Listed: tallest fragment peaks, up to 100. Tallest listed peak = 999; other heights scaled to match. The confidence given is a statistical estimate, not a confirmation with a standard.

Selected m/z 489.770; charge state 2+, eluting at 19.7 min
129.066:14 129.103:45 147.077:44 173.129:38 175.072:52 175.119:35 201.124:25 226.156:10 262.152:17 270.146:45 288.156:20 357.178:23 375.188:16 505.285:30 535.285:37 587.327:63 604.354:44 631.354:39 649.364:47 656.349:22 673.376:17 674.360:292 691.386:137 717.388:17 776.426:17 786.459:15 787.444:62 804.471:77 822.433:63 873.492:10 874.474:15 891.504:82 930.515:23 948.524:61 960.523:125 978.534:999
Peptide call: SSISVSRSR (99%)
Bond coverage: 7 of 8; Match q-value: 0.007
Annotated peaks:
* 147.077 = a2+
* 173.129 = SI-CO internal
* 175.072 = b2+
* 175.119 = y1+
* 201.124 = SI internal
* 262.152 = y2+
* 270.146 = b3-H2O+
* 288.156 = b3+
* 357.178 = b4-H2O+
* 375.188 = b4+
* 505.285 = y4+
* 587.327 = y5-NH3+
* 604.354 = y5+
* 673.376 = y6-H2O+
* 674.360 = y6-NH3+
* 691.386 = y6+
* 717.388 = b7+
* 786.459 = y7-H2O+
* 787.444 = y7-NH3+
* 804.471 = y7+
* 873.492 = y8-H2O+
* 874.474 = y8-NH3+
* 891.504 = y8+
* 978.534 = prec+

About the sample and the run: The biological source of the sample is Homo sapiens. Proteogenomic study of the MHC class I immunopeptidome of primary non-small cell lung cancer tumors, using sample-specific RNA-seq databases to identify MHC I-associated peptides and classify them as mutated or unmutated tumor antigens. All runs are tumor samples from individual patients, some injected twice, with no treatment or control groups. No digest: the peptides were measured without adding a protease. Analysis was carried out on orbitrap.